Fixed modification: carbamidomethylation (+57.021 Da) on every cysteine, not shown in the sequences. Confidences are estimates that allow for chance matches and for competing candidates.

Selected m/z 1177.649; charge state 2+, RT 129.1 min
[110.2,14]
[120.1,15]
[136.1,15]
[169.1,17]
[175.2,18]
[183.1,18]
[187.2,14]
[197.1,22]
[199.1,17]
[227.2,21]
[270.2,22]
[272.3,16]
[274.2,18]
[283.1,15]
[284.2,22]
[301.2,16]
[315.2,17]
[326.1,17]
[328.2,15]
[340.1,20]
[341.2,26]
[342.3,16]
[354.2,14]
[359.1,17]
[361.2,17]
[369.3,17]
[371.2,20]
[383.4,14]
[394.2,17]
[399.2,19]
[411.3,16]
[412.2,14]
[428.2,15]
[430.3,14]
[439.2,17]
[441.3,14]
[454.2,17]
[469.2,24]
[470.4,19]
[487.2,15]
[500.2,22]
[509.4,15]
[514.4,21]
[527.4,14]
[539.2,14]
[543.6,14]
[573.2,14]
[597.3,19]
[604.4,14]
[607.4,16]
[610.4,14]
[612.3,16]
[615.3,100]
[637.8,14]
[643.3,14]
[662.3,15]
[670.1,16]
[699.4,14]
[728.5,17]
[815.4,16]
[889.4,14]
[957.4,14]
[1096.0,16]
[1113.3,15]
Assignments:
y5	615.3
y6 +I	728.5
y7 +S	815.4
b4	315.2
y5-H2O	597.3
b5-H2O	411.3
a6	514.4
Likeliest peptide: AGVSNLLDILSAVTGQSIPELEK (60%); LEVVTEGVLTRMIQRDPELR (5%)
More than one sequence is compatible with the scan.
Neutral mass: 2353.283 Da

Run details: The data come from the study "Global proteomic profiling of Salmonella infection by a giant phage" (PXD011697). The sample was obtained from Salmonella phage SPN3US. Proteins were proteolysed with trypsin. Spectrometer: Orbitrap Fusion Lumos. The fragment scans are low resolution (about ±0.5 m/z).